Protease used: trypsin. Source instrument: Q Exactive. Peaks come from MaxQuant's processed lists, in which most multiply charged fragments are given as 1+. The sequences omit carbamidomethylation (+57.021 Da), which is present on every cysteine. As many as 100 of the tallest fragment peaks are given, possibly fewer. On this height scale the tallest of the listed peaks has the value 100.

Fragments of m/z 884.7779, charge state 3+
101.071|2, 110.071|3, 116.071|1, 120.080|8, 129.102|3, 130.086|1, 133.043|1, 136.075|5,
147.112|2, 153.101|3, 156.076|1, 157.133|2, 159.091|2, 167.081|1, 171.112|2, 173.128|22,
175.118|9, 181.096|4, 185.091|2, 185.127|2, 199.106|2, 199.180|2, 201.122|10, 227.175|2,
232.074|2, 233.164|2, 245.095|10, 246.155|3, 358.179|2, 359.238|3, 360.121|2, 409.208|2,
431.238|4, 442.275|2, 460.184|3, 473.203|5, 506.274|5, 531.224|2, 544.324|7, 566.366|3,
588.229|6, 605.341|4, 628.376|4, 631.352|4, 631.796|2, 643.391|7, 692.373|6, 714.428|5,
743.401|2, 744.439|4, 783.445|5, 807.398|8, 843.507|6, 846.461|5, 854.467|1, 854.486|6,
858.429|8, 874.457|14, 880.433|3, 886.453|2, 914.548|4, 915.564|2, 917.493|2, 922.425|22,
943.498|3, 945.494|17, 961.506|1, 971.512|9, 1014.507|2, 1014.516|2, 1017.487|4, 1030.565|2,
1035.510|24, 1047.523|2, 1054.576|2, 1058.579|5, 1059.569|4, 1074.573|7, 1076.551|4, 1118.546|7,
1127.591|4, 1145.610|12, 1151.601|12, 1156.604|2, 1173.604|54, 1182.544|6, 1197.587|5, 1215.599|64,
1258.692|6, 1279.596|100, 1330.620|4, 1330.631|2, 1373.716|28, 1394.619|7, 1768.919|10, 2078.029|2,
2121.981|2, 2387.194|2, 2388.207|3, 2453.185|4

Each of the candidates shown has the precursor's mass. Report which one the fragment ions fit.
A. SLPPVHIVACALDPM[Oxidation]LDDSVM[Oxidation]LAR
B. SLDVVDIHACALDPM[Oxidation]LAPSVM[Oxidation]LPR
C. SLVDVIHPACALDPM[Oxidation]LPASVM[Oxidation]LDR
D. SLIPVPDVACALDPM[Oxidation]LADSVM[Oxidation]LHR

Chosen: A (SLPPVHIVACALDPM[Oxidation]LDDSVM[Oxidation]LAR). b and y ions that find a matching peak: 21 for A, 4 for B, 4 for C and 2 for D.

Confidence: 99%
Explained peaks: 110.07 immonium H, 133.04 immonium C(cam), 157.13 int AL-CO, 171.11 int VA, 173.13 a2, 175.12 y1, 185.13 int AL, 201.12 b2, 232.07 int AC, 245.10 int PM[Oxidation], 246.16 y2, 358.18 int PM[Oxidation]L, 359.24 y3, 360.12 int DPM[Oxidation], 431.24 int PPVH, 442.28 y4-CH4SO, 460.18 int CALD, 473.20 int LDPM[Oxidation], 506.27 y4, 544.32 int PPVHI, 588.23 int PM[Oxidation]LDD, 605.34 y5, 628.38 y6-CH4SO, 631.35 b6, 643.39 int PPVHIV, 692.37 y6, 743.40 y7-CH4SO, 744.44 b7, 807.40 y7, 843.51 b8, 858.43 y8-CH4SO, 914.55 b9, 915.56 b9 isotope, 922.43 y8, 971.51 y9-CH4SO, 1035.51 y9, 1074.57 b10, 1118.55 y10-CH4SO, 1127.59 b11-H2O, 1145.61 b11, 1182.54 y10, 1215.60 y11-CH4SO, 1258.69 b12, 1279.60 y11, 1330.62 y12-CH4SO, 1373.72 b13, 1394.62 y12, 2388.21 y22-CH4SO